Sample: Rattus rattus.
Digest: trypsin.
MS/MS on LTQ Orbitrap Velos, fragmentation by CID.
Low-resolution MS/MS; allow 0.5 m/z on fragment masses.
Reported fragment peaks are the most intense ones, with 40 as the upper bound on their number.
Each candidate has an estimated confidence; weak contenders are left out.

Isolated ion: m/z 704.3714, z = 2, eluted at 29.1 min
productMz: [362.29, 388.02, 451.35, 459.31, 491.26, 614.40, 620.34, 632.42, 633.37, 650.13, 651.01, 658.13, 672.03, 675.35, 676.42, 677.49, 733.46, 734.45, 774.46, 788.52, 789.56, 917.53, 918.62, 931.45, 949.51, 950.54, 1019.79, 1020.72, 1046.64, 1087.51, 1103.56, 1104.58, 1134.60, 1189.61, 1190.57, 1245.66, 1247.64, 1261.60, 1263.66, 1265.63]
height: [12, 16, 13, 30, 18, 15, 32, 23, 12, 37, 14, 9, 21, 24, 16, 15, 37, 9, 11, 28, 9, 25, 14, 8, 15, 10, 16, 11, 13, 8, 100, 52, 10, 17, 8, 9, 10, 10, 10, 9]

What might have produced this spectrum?
[iTRAQ8plex]-GEELSEANVR
Confidence: 0.99

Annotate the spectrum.
b(1)	362.29
y(4)	459.31
b(2)	491.26
b(3)	620.34
y(6)	675.35
b(4)	733.46
b(4)+i	734.45
y(7)	788.52
y(7)+i	789.56
y(8)	917.53
y(8)+i	918.62
b(6)-18	931.45
b(6)	949.51
b(6)+i	950.54
y(9)	1046.64
b(8)	1134.60

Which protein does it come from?
Dynactin subunit 1 (Dctn1, P28023, Rattus norvegicus), residues 962 to 971; number of other genes with the same peptide: 1.

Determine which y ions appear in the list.
y4, y6, y7, y8 and y9.

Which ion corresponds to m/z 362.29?
m/z 362.29 represents b(1), namely the first residue (G), charge 1+.